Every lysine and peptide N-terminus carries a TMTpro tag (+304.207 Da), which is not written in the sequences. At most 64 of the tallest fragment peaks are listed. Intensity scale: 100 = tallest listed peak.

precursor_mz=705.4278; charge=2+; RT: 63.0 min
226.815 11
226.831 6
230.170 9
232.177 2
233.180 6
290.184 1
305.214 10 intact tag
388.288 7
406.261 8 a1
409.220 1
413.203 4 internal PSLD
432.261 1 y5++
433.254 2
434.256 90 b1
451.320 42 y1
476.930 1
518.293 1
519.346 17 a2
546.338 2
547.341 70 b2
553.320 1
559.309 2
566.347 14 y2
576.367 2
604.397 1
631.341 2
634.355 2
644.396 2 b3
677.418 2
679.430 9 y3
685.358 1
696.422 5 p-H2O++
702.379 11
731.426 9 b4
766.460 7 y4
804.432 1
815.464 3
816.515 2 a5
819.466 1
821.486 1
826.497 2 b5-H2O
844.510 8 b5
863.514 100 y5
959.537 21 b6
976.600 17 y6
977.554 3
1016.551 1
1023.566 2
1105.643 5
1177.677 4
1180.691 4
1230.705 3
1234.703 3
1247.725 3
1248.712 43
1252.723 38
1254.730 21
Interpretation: EIPSLDK (confident)
Modifications: only the fixed ones | Formula: C51[13C]14H110N10[15N]4O19 | Matched intensity: 68% | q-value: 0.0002 | From protein: ABC transporter, substrate binding protein (appA, Q6ML31) | Protein positions: 79-85 | Measured neutral mass: 1408.841 Da

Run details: The sample analysed here came from Bdellovibrio bacteriovorus HD100. Conditions of this sample: strain: HD100 and K-12 MG1655; material: cell pellet; genotype: wild type; medium: Ca/HEPES buffer. Digestion protease: trypsin. Measured on Orbitrap Fusion Lumos.